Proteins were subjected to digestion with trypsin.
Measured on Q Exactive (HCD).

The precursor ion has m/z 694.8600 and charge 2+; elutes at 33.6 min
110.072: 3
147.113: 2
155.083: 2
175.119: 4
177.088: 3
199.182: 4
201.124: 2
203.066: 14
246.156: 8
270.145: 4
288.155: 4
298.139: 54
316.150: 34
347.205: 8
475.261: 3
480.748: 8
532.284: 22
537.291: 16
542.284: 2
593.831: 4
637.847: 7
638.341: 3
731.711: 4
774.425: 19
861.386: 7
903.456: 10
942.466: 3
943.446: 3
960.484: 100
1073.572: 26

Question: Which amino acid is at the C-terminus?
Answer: Arginine, written R.

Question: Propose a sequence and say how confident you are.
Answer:
1. DSLLGEK(+114.04)GQTAR (0.99)

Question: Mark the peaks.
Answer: 960.484 y8, 298.139 b3-H2O, 316.150 b3, 1073.572 y9, 532.284 y5, 774.425 y6, 537.291 y9^2, 203.066 b2, 903.456 y7, 480.748 y8^2, 246.156 y2, 347.205 y3, 593.831 y10^2, 175.119 y1, 288.155 a3, 942.466 y8-H2O, 475.261 y4, 201.124 internal SL

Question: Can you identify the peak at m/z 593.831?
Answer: m/z 593.831 = y10^2; the last 10 residues (LLGEKGQTAR), charge 2+.

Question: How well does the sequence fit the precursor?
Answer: Theory gives m/z 694.8601; the error is then -0.1 ppm.

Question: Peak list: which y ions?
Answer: y1, y2, y3, y4, y5, y6, y7, y8, y9 and y10.